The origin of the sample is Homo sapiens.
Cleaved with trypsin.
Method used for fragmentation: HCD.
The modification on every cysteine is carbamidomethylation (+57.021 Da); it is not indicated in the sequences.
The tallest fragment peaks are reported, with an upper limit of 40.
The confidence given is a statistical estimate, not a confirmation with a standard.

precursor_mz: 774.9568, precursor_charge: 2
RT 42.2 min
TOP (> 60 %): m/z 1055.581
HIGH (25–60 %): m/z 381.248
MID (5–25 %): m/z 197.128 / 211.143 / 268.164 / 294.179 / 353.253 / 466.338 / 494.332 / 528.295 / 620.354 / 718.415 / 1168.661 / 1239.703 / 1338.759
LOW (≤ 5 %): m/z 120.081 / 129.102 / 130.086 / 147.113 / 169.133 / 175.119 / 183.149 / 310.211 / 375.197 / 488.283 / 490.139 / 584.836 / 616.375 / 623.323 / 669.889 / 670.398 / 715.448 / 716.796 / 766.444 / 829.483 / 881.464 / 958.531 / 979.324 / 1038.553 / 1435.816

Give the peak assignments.
m/z 175.119: y1+
m/z 375.197: y3+
m/z 488.283: y4+
m/z 616.375: y5+
m/z 715.448: y6+
m/z 829.483: y7+
m/z 958.531: y8+
m/z 1055.581: y9+
m/z 528.295: y9++
m/z 1168.661: y10+
m/z 584.836: y10++
m/z 1239.703: y11+
m/z 620.354: y11++
m/z 1338.759: y12+
m/z 669.889: y12++
m/z 1435.816: y13+
m/z 718.415: y13++
m/z 211.143: b2+
m/z 310.211: b3+
m/z 381.248: b4+
m/z 494.332: b5+
m/z 1038.553: y9-NH3+
m/z 183.149: a2+
m/z 353.253: a4+
m/z 466.338: a5+
m/z 766.444: prec-NH3++
m/z 169.133: int. PV-CO
m/z 197.128: int. PV
m/z 268.164: int. PVA

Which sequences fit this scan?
{"IPVALPENVKLAER": "very high, 99%"}